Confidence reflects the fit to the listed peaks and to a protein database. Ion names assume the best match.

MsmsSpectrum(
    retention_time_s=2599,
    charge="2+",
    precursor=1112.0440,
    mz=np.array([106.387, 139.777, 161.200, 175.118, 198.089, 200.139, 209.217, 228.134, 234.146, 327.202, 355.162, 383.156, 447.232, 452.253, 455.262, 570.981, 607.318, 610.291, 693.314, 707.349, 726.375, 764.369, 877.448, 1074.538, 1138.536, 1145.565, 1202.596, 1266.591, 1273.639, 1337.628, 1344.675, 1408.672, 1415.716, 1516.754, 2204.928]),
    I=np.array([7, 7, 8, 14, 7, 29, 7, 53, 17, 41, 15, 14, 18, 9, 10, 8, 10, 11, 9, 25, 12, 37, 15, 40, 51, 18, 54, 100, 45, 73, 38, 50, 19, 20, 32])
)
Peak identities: 175.12 (y1 +R), 447.23 (y5), 610.29 (y6 +Y), 707.35 (y7 +P), 764.37 (y8 +G), 877.45 (y9 +L), 1138.54 (y12 +GGM[+15.9949]), 1266.59 (y14 +GA), 1337.63 (y15 +A), 1408.67 (y16 +A), 228.13 (b2 +NL), 327.20 (b3 +V), 455.26 (b4 +Q), 1516.75 (b17), 1074.54 (y12-CH4SO), 1145.57 (y13-CH4SO), 1202.60 (y14-CH4SO), 1344.68 (y16-CH4SO), 726.38 (b7-H2O), 200.14 (a2)
Possible sequences:
#1 NLVQSTTAAAGAGGM[+15.9949]LGPYSGGAR (firm, 99%)
Modified residues: oxidation on M15
Formula: C92H151N29O33S
Precursor error: -0.7 ppm
Explained intensity: 77%
Neutral mass: 2222.073 Da

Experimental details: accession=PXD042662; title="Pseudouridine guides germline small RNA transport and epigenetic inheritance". Sample from Arabidopsis thaliana. The digestion used trypsin. Note that the instrument was Orbitrap Exploris 480.